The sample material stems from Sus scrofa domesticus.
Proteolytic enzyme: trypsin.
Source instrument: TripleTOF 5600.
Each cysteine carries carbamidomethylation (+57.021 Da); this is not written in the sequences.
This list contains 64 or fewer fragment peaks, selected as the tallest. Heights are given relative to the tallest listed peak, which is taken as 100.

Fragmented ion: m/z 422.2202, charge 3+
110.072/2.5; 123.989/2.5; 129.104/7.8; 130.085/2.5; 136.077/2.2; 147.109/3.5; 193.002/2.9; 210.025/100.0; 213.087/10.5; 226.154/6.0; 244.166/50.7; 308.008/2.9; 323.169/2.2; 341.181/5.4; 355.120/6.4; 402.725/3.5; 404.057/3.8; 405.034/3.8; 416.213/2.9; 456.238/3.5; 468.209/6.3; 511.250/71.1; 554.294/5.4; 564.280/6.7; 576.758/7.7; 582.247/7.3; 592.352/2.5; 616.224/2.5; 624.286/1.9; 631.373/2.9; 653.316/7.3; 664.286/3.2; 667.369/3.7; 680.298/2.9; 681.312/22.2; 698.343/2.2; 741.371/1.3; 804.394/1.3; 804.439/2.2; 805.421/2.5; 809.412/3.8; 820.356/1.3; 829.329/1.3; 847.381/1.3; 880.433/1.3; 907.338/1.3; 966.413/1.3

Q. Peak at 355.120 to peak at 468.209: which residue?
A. The observed gap, 113.089, agrees with the residue mass of leucine or isoleucine (L/I), 113.084.

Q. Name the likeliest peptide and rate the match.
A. GCHLNVKPDPK
Chance of being right: 99%

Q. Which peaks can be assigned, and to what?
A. 110.072: imm H, 129.104: y_1-18, 130.085: y_1-17, 213.087: internal PD, 226.154: y_2-18, 244.166: y_2, 341.181: y_3-18, 355.120: b_3, 416.213: precursor-18^3, 468.209: b_4, 511.250: b_9^2, 582.247: b_5, 664.286: b_6-17, 681.312: b_6, 809.412: b_7